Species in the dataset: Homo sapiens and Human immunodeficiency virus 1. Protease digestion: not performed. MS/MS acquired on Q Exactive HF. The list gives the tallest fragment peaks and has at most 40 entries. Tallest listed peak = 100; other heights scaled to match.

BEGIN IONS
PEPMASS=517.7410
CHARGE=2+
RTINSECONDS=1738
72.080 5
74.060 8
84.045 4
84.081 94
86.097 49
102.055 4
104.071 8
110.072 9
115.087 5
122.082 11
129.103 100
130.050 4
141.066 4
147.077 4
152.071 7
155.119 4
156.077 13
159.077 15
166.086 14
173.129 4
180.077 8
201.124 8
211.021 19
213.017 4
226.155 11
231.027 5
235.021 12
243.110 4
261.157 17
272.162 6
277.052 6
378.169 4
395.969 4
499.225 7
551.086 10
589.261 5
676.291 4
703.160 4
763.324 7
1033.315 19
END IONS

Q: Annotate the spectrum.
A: [(156.077, "y_1 +H"), (243.110, "y_2 +S"), (589.261, "y_6"), (676.291, "y_7 +S"), (763.324, "y_8 +S"), (159.077, "b_2 +SA"), (272.162, "b_3 +L"), (141.066, "b_2-H2O"), (74.060, "imm. T"), (86.097, "imm. L/I"), (110.072, "imm. H")]

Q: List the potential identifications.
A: SALSSASTSSH
Match confidence: high

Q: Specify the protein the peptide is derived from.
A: Matrin-3 (MATR3, P43243, Homo sapiens), residues 71 to 81.

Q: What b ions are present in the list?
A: b2 and b3.